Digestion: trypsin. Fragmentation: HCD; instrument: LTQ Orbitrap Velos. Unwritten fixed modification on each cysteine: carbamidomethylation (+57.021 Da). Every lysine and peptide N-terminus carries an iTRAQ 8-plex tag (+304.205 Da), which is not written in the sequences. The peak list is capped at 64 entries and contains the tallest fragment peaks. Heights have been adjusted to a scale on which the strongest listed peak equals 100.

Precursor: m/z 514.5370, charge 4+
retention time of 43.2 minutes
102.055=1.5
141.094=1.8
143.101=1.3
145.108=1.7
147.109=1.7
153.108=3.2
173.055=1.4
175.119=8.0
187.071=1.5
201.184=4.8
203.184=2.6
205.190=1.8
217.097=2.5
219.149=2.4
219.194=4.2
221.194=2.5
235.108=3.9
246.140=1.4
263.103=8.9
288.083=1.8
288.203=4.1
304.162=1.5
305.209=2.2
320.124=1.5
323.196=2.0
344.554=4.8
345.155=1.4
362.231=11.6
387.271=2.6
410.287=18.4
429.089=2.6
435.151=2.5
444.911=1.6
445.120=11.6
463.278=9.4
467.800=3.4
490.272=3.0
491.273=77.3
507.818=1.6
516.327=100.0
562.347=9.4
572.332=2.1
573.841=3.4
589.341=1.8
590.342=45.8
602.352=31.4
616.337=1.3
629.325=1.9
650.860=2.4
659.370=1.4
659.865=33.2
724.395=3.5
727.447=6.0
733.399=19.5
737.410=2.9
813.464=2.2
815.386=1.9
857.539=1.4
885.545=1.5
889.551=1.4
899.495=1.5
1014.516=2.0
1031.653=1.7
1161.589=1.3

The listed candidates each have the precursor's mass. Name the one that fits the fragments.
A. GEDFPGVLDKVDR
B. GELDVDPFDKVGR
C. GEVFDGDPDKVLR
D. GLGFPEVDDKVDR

Choose C, GEVFDGDPDKVLR. The number of matched b and y ions is 3 for A, 3 for B, 16 for C and 2 for D.

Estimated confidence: 99%
Labelled peaks: imm. E (102.055); int(DG) (173.055); y1 (175.119); int(FD-CO) (235.108); int(FD) (263.103); int(DGD) (288.083); y2 (288.203); cleaved tag (305.209); int(FDG) (320.124); y6^3 (344.554); b1 (362.231); y3 (387.271); y4^2 (410.287); int(FDGD) (435.151); a2 (463.278); y5^2 (467.800); b2 (491.273); y6-NH3^2 (507.818); y6^2 (516.327); a3 (562.347); b3-H2O (572.332); y7^2 (573.841); b3 (590.342); y8^2 (602.352); y9-H2O^2 (650.860); y9^2 (659.865); y10-H2O^2 (724.395); y10^2 (733.399); b4 (737.410); int(PDKVL) (857.539); y6 (1031.653)